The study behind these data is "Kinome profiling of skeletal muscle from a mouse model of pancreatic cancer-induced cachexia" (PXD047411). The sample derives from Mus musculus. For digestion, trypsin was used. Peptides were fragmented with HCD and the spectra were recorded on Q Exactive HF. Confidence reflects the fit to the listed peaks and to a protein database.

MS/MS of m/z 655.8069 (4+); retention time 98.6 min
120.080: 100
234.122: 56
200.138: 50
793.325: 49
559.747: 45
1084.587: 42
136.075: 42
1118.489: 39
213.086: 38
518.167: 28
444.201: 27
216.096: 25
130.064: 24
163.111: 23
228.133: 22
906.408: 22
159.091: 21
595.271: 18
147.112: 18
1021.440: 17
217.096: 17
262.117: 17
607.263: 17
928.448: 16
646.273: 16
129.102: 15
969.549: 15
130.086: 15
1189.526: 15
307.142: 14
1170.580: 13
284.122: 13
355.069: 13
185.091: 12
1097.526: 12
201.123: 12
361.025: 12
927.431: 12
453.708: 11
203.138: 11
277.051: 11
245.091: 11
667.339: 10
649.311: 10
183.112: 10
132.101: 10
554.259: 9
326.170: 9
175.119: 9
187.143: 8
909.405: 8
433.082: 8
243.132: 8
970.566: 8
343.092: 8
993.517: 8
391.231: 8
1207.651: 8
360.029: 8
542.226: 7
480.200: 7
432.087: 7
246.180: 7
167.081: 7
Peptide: NFDTSLHIFNLEAPDIGEYHC(cam)K, near certain
Elemental formula: C117H170N30O37S | Monoisotopic mass: 2619.2064 Da | Error: -3.0 ppm | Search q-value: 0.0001 | From protein: Titin (Ttn, A2ASS6) | Location: 7398-7419 | Precursor neutral mass: 2619.198 Da
Peak annotations:
- imm F, 120.080
- y1-H2O, 129.102
- y1-NH3, 130.086
- imm Y, 136.075
- y1, 147.112
- internal-SL-H2O, 183.112
- internal-PD-CO, 185.091
- internal-NL-CO, 200.138
- internal-SL, 201.123
- internal-PD, 213.086
- internal-NL, 228.133
- a2, 234.122
- internal-LE, 243.132
- b2-NH3, 245.091
- b2, 262.117
- internal-APD, 284.122
- y2, 307.142
- internal-PDI, 326.170
- y3, 444.201
- y7^2, 453.708
- y9^2, 559.747
- y10^2, 595.271
- y4, 607.263
- y6, 793.325
- y7, 906.408
- b8, 928.448
- y8, 1021.440
- y9, 1118.489
- y10, 1189.526